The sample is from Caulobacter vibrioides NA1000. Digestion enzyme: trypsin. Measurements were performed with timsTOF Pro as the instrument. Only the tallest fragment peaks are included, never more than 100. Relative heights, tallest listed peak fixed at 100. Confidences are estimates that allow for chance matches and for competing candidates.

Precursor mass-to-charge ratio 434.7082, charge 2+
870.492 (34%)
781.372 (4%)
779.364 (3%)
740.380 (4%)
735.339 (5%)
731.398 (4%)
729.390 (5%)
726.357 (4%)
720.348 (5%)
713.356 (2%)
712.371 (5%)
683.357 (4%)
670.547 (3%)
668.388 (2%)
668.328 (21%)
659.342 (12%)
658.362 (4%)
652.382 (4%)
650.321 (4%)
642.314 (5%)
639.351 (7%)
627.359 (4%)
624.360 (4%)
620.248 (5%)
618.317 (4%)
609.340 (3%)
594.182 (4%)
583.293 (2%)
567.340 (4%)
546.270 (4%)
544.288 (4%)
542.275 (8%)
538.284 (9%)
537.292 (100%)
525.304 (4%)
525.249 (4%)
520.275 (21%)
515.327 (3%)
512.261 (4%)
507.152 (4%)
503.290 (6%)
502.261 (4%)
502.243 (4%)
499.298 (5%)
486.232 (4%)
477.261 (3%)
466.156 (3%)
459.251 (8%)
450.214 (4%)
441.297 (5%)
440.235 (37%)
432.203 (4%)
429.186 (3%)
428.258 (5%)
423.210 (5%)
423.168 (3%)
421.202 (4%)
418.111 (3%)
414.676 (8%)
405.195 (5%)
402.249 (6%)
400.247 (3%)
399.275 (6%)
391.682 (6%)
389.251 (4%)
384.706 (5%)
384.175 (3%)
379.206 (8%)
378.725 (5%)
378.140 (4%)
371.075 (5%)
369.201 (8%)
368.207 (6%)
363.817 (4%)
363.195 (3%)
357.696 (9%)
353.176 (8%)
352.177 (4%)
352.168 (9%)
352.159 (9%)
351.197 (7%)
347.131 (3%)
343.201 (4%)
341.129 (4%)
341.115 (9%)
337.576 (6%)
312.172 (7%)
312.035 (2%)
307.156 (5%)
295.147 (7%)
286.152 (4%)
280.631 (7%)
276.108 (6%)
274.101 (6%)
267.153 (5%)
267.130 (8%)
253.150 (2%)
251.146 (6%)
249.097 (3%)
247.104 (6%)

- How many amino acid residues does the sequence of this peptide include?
  Length: 8 residues.

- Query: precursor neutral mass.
  The m/z less the proton mass (1.00728), all multiplied by 2, is 867.402 Da.

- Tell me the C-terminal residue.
  Arginine (R).

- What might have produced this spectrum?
  #1 AEMPAGHR | very strong

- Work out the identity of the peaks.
  y2 +HR (312.17), y3 +G (369.20), y4 +A (440.24), y5 +P (537.29), y6 +M (668.33), b4 (429.19), y2-NH3 (295.15), y3-NH3 (352.18), y4-NH3 (423.21), y7-H2O (779.36)

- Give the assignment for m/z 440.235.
  The ion at m/z 440.235 is y4, corresponding to the last 4 residues (AGHR), charge 1+.

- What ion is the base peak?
  m/z 537.292: y5, the last 5 residues (PAGHR), charge 1+.

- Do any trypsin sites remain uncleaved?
  Zero.

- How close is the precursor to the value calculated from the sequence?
  Against the calculated m/z of 434.7083, the error is -0.3 ppm.